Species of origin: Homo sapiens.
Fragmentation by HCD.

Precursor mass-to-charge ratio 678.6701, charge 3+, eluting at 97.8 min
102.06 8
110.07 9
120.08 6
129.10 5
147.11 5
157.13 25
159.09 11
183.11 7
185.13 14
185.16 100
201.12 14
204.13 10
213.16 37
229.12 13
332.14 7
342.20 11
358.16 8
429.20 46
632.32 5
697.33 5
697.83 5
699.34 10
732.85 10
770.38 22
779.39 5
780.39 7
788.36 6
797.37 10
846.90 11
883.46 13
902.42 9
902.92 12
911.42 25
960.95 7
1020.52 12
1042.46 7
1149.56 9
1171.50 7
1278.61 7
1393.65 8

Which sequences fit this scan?
LVEVEWEEHLARNPPTD
Confidence in the match: 99%

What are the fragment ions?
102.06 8 imm(E)
110.07 9 imm(H)
120.08 6 ?
129.10 5 ?
147.11 5 ?
157.13 25 internal LA-CO
159.09 11 imm(W)
183.11 7 ?
185.13 14 internal LA
185.16 100 a2
201.12 14 internal VE-CO
204.13 10 ?
213.16 37 b2
229.12 13 internal VE
332.14 7 y3
342.20 11 b3
358.16 8 internal EVE
429.20 46 y4
632.32 5 ?
697.33 5 ?
697.83 5 ?
699.34 10 y6
732.85 10 y12++
770.38 22 y7
779.39 5 ?
780.39 7 ?
788.36 6 y13-H2O++
797.37 10 y13++
846.90 11 y14++
883.46 13 y8
902.42 9 y15-H2O++
902.92 12 y15-H2O++ isotope
911.42 25 y15++
960.95 7 y16++
1020.52 12 y9
1042.46 7 ?
1149.56 9 y10
1171.50 7 ?
1278.61 7 y11
1393.65 8 ?

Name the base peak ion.
m/z 185.16 is assigned as a2, that is, the first 2 residues (LV), charge 1+, minus CO.

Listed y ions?
y3, y4, y6, y7, y8, y9, y10, y11, y12, y13, y14, y15 and y16.

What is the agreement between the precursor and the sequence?
Taking 678.6691 as the calculated m/z, the error equals +1.5 ppm.